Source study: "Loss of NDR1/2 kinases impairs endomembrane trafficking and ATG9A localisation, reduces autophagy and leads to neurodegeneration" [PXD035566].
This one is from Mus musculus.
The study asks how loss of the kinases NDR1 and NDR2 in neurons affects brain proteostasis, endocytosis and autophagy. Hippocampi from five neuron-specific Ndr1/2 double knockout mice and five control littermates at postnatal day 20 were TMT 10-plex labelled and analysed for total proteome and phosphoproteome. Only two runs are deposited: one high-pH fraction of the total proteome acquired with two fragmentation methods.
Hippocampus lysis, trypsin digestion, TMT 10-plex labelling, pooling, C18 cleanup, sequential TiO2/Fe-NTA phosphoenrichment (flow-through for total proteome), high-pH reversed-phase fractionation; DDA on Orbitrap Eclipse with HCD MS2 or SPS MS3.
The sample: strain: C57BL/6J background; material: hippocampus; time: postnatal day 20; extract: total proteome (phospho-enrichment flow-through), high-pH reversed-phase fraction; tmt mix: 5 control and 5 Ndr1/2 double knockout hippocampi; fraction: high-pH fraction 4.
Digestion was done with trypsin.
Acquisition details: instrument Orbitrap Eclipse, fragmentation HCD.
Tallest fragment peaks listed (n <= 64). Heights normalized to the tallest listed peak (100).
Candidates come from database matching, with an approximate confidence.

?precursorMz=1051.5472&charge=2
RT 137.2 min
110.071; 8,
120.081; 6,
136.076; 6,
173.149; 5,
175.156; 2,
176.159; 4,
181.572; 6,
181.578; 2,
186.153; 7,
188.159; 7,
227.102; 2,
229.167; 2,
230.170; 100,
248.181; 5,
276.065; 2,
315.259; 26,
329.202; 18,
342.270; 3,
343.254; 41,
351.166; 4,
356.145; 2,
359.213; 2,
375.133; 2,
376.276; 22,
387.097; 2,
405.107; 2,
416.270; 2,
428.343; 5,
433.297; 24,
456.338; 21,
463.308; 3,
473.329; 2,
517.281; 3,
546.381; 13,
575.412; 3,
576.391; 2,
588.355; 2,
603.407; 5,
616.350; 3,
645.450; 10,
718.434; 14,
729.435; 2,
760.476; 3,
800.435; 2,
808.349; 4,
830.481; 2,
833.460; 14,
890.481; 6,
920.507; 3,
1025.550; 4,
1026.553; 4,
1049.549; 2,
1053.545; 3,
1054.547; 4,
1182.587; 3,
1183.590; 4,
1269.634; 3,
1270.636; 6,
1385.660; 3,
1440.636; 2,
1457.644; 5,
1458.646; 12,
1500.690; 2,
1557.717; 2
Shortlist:
1. (+229.16)-LLFDDGYEC(+57.02)DVLGK(+229.16): confident, 99%
Modified residues: a TMT 6/10/11-plex tag on the N-terminus, carbamidomethylation on C9 and a TMT 6/10/11-plex tag on K14
Elemental formula: C89[13C]8H150N18[15N]2O29S
Precursor error: -0.4 ppm
Matched intensity: 72%
Cleavages seen: 13 of 13
Fragment matches: 120.081 = imm. F; 136.076 = imm. Y; 230.170 = tag ion; 276.065 = int(C(+57.02)D); 315.259 = a1; 343.254 = b1; 375.133 = int(C(+57.02)DV); 376.276 = y1; 387.097 = int(EC(+57.02)D-H2O); 405.107 = int(EC(+57.02)D); 416.270 = y2-NH3; 428.343 = a2; 433.297 = y2; 456.338 = b2; 546.381 = y3; 575.412 = a3; 603.407 = b3; 645.450 = y4; 718.434 = b4; 760.476 = y5; 833.460 = b5; 890.481 = b6; 920.507 = y6; 1025.550 = a7; 1026.553 = a7 13C; 1049.549 = y7; 1053.545 = b7; 1182.587 = b8; 1183.590 = b8 13C; 1269.634 = y9; 1457.644 = b10